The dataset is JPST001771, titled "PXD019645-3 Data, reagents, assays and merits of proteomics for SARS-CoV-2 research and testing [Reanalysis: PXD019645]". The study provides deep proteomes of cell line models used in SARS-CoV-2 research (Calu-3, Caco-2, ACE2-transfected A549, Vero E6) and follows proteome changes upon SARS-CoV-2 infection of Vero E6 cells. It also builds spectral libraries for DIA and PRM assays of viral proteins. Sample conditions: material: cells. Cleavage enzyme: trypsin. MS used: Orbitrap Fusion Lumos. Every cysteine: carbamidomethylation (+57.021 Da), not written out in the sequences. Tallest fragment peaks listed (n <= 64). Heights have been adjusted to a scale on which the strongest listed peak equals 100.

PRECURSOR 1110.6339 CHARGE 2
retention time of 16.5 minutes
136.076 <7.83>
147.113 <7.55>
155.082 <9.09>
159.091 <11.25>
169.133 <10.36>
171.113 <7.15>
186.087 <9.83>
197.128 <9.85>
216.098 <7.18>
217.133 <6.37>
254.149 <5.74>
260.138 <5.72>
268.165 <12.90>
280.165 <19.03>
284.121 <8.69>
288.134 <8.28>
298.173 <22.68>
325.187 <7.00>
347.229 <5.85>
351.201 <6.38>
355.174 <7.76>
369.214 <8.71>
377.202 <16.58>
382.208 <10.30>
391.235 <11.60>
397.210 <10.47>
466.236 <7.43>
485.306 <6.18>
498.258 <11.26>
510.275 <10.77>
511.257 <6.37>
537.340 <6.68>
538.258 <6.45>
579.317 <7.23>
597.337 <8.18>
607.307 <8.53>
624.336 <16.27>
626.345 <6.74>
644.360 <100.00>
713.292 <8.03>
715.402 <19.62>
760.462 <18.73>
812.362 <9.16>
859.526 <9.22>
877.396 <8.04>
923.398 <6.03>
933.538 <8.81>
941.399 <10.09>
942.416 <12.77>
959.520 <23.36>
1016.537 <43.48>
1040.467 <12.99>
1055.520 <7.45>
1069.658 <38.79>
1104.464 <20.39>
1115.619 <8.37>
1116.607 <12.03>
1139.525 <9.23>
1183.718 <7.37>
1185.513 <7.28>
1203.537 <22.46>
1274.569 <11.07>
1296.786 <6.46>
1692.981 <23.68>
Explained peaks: y1 = 147.11; y3 = 347.23; y7 = 760.46; y8 = 859.53; y10 = 1069.66; y12 = 1296.79; y16 = 1692.98; b2 = 171.11; b6-NH3 = 511.26
Matches:
#1 LGAGQTPGELLNPLVLNSVLSK, 90%
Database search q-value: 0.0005; Observed mass: 2219.253 Da; Order not shown by the fragments: L1-G2, A3-T6, P7-L10, L11-N12, P13-L14, L16-V19, L20-S21
Further peaks fit a co-eluting peptide: EALDHM(+15.99)VEYVAQNTPVTWLVGPFAPGITEK (3+, m/z 1110.23): y3 = 377.20; y6 = 644.36; b6 = 713.29; y7 = 715.40; b7 = 812.36; b8 = 941.40; y9 = 959.52; y10 = 1016.54; b9 = 1104.46; b10 = 1203.54; b11 = 1274.57